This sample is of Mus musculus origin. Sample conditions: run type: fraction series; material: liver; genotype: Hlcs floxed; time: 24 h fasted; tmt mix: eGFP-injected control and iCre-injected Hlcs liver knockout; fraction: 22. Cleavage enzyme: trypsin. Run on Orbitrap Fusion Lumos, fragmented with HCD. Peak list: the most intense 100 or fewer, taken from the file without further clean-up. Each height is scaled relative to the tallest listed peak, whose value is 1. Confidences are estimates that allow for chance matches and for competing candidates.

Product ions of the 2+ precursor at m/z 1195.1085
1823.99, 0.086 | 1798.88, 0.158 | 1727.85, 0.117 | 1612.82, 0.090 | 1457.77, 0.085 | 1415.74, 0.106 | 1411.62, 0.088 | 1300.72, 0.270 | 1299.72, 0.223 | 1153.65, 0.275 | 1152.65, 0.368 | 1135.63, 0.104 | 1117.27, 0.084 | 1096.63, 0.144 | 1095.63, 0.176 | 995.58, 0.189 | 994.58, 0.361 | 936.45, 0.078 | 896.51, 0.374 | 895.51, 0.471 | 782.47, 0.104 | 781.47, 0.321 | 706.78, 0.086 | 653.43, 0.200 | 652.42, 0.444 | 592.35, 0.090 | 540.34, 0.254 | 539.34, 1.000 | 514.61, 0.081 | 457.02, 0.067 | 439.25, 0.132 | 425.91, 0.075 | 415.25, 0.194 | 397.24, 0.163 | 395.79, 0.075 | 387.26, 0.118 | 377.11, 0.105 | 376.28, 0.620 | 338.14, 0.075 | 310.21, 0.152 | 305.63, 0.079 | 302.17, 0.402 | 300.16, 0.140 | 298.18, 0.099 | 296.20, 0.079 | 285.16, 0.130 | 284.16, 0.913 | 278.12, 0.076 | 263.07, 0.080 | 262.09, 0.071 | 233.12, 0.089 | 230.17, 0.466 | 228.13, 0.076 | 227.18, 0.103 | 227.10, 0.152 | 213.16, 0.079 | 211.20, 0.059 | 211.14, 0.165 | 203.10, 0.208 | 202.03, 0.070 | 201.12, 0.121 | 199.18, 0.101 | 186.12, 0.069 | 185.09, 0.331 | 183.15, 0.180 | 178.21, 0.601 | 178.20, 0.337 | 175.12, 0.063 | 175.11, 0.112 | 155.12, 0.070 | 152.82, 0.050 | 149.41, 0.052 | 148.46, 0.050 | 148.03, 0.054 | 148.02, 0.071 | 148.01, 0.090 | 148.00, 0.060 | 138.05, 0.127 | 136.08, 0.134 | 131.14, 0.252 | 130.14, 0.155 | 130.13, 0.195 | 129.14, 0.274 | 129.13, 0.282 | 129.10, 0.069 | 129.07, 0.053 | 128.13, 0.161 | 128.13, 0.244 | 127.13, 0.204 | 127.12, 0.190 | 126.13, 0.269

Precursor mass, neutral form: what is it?
It comes to 2388.202 Da, via (m/z − 1.00728) × 2.

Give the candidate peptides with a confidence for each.
TTVLLADM(+15.99)NDFGTVNEIYK(+229.16) 0.99

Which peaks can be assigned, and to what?
376.28 [y1+], 539.34 [y2+], 652.42 [y3+], 781.47 [y4+], 895.51 [y5+], 994.58 [y6+], 1095.63 [y7+], 1152.65 [y8+], 1299.72 [y9+], 203.10 [b2+], 302.17 [b3+], 415.25 [b4+], 185.09 [b2-H2O+], 284.16 [b3-H2O+], 397.24 [b4-H2O+], 175.11 [a2+], 387.26 [a4+], 199.18 [internal LL-CO], 201.12 [internal TV], 213.16 [internal VL], 227.18 [internal LL], 262.09 [internal M(+15.99)N], 263.07 [internal DM(+15.99)], 300.16 [internal LAD], 377.11 [internal DM(+15.99)N], 136.08 [immonium Y], 230.17 [cleaved tag], 126.13 [tag reporter], 127.12 [tag reporter], 127.13 [tag reporter], 128.13 [tag reporter], 128.13 [tag reporter], 129.13 [tag reporter], 129.14 [tag reporter], 130.13 [tag reporter], 130.14 [tag reporter], 131.14 [tag reporter], 285.16 [b3-H2O+ isotope], 540.34 [y2+ isotope], 653.43 [y3+ isotope], 782.47 [y4+ isotope], 896.51 [y5+ isotope], 995.58 [y6+ isotope], 1096.63 [y7+ isotope], 1153.65 [y8+ isotope], 1300.72 [y9+ isotope]

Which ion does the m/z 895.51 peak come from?
What appears at m/z 895.51 is y5+, namely the last 5 residues (NEIYK), charge 1+.

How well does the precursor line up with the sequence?
Since the calculated m/z is 1195.1116, the error works out to -2.6 ppm.

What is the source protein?
2-iminobutanoate/2-iminopropanoate deaminase (Rida, P52760), residues 79 to 97.